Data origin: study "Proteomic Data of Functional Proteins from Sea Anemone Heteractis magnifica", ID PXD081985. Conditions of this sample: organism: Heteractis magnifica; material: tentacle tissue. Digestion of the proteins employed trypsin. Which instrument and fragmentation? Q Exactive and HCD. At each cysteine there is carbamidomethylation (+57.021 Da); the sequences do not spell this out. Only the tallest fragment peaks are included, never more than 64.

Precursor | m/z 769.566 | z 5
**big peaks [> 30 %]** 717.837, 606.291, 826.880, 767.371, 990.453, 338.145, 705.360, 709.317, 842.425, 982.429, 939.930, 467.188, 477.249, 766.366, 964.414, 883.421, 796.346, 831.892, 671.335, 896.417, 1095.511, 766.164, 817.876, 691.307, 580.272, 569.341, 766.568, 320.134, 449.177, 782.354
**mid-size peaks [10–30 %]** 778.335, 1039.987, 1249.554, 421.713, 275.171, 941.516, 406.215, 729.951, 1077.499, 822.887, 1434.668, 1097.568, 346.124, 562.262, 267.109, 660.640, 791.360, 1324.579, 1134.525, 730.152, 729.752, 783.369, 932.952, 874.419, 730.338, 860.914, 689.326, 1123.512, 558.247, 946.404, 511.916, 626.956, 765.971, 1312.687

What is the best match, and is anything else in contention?
EAHELESWINDKEAIVTSEEVGKDYEHVEAMQK (very high, 99%)

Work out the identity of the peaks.
267.11 int. HE | 275.17 y2 | 320.13 b3-H2O | 338.15 b3 | 346.12 int. SEE | 406.22 y3 | 421.71 y7²⁺ | 449.18 b4-H2O | 467.19 b4 | 477.25 y4 | 511.92 y13³⁺ | 562.26 b5-H2O | 580.27 b5 | 606.29 y5 | 626.96 y16³⁺ | 660.64 y17³⁺ | 689.33 y11²⁺ | 691.31 b6-H2O | 705.36 y6 | 709.32 b6 | 717.84 y12²⁺ | 766.16 precursor-NH3⁵⁺ | 766.37 precursor-NH3⁵⁺ iso1 | 766.57 precursor-NH3⁵⁺ iso2 | 767.37 y13²⁺ | 778.34 b7-H2O | 782.35 b13-H2O²⁺ | 791.36 b13²⁺ | 796.35 b7 | 817.88 b14-H2O²⁺ | 822.89 y14-H2O²⁺ | 826.88 b14²⁺ | 831.89 y14²⁺ | 842.43 y7 | 874.42 b15-H2O²⁺ | 883.42 b15²⁺ | 896.42 y15²⁺ | 932.95 b16²⁺ | 939.93 y16²⁺ | 964.41 b8-H2O | 982.43 b8 | 990.45 y17²⁺ | 1039.99 y18²⁺ | 1077.50 b9-H2O | 1095.51 b9 | 1134.53 y9 | 1249.55 y10 | 1324.58 b11 | 1434.67 y12

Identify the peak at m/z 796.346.
The annotation at m/z 796.346 is b7, which stands for the first 7 residues (EAHELES), charge 1+.

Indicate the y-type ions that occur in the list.
y2, y3, y4, y5, y6, y7, y9, y10, y11, y12, y13, y14, y15, y16, y17 and y18.

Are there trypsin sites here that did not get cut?
Yes, 2; the enzyme did not cut after K12 and K23.

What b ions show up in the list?
b3, b4, b5, b6, b7, b8, b9, b11, b13, b14, b15 and b16.